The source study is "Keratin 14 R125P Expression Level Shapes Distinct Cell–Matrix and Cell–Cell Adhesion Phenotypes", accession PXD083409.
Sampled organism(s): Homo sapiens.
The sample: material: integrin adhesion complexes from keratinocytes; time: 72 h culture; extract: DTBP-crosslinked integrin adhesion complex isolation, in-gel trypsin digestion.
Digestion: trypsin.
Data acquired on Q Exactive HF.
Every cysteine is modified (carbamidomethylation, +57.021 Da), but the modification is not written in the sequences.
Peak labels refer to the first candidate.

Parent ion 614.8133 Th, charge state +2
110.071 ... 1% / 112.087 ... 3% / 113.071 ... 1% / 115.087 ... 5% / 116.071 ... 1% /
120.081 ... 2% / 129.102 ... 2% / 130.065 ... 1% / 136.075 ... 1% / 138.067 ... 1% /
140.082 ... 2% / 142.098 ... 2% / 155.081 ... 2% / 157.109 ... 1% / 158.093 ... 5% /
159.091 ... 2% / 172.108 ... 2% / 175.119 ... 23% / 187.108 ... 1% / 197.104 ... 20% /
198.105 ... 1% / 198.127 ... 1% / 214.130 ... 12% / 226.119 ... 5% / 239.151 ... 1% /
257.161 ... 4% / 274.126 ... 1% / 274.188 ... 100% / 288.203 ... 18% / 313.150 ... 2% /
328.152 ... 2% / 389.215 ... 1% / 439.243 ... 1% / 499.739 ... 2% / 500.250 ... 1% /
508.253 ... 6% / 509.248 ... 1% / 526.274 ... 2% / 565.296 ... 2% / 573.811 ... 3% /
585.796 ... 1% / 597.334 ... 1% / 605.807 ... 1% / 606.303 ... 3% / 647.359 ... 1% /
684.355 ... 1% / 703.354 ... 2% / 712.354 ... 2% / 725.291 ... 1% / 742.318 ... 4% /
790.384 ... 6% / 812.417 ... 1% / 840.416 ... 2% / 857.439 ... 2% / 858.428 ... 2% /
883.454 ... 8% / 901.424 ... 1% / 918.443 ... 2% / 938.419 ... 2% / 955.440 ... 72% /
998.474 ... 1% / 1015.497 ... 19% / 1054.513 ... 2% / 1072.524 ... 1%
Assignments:
ion	m/z
y1	175.12
y2	274.19
y3	389.22
y5	703.35
y6	790.38
y7	918.44
y8	1015.50
y8++	508.25
b2	214.13
b4	439.24
b5	526.27
b6	712.35
b7	840.42
b8	955.44
b9	1054.51
y1-H2O	157.11
y1-NH3	158.09
y2-NH3	257.16
y4-NH3	500.25
y7-NH3	901.42
y8-NH3	998.47
y8-NH3++	499.74
b2-NH3	197.10
b5-NH3	509.25
b8-NH3	938.42
a6	684.36
a7	812.42
precursor-H2O++	605.81
precursor-NH3++	606.30
int PQ	226.12
int PQS	313.15
int PQSWQD	742.32
imm R-NH3	112.09
imm W	159.09
b2-NH3 isotope	198.11
Matches: {"GRPQSWQDVR": "99%"}
Modifications: none; Chemical formula: C52H81N19O16; Precursor error: +1.0 ppm; Intensity explained: 82%; Bonds covered: 8 of 9; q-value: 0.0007; Taxon: Homo sapiens; Cleavage: one end was not made by the enzyme; Order not shown by the fragments: G1-R2